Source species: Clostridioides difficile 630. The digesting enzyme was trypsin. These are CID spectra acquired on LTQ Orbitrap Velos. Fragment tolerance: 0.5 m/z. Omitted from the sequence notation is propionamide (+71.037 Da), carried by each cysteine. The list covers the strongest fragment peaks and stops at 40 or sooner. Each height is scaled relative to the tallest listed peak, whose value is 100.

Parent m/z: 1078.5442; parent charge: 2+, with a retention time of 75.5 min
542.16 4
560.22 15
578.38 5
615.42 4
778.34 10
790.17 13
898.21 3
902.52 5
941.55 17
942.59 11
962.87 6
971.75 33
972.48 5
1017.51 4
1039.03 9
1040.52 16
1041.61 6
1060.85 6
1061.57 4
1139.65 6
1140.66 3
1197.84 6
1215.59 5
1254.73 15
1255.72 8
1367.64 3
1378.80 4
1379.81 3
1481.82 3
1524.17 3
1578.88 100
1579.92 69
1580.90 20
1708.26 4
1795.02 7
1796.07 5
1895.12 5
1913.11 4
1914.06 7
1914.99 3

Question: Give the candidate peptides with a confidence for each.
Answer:
1. TIFSEPNLDVVYYEEIPK: 99%

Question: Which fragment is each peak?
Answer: 560.22 is b_5-H2O+ | 578.38 is b_5+ | 615.42 is y_5+ | 778.34 is y_6+ | 790.17 is y_13++ | 898.21 is y_15++ | 902.52 is b_8+ | 941.55 is y_7+ | 942.59 is y_7+ isotope | 971.75 is y_16++ | 1017.51 is b_9+ | 1040.52 is y_8+ | 1041.61 is y_8+ isotope | 1139.65 is y_9+ | 1140.66 is y_9+ isotope | 1215.59 is b_11+ | 1254.73 is y_10+ | 1255.72 is y_10+ isotope | 1367.64 is y_11+ | 1378.80 is b_12+ | 1379.81 is b_12+ isotope | 1481.82 is y_12+ | 1578.88 is y_13+ | 1579.92 is y_13+ isotope | 1795.02 is y_15+ | 1796.07 is y_15+ isotope | 1895.12 is b_16-H2O+ | 1913.11 is b_16+

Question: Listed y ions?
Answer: y5, y6, y7, y8, y9, y10, y11, y12, y13, y15 and y16.

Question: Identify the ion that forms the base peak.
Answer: At m/z 1578.88 the ion is y_13+, which denotes the last 13 residues (PNLDVVYYEEIPK), charge 1+.

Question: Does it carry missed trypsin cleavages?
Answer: None were missed.

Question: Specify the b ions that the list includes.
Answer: b5, b8, b9, b11, b12 and b16.